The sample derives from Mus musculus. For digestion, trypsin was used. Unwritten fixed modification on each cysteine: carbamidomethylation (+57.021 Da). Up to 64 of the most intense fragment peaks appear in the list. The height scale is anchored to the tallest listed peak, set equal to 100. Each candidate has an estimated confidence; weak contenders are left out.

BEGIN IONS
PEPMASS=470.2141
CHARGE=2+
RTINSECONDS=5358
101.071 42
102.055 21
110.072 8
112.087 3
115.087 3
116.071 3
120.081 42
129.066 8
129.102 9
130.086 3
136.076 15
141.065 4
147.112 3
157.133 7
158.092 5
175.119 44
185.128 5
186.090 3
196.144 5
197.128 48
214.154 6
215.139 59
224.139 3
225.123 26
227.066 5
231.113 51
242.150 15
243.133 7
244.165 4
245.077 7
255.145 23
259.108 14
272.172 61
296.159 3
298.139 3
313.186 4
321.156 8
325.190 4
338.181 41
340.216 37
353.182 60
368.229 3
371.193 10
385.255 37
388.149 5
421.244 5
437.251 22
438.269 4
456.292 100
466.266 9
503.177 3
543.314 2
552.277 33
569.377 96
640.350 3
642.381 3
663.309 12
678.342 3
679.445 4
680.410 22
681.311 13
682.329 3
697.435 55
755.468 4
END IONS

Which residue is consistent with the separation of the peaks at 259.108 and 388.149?
Difference 129.041, in line with glutamate (E) (residue mass 129.043).

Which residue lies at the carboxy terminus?
R, arginine.

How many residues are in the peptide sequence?
7 residues.

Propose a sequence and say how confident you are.
[Gln->pyro-Glu]-QFEDVYR (99%)

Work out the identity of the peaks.
imm(Q) (101.071) | imm(E) (102.055) | imm(R-NH3) (112.087) | imm(F) (120.081) | imm(Y) (136.076) | y1-NH3 (158.092) | y1 (175.119) | a2 (231.113) | b2 (259.108) | y2-NH3 (321.156) | y2 (338.181) | b3 (388.149) | y3 (437.251) | b4 (503.177) | y4 (552.277) | y5-H2O (663.309)
Likely interfering peptide: ELQLALPR [z=2] - b2 (243.133) | y2 (272.172) | b3 (371.193) | y3 (385.255) | y4 (456.292) | y5 (569.377) | y6 (697.435)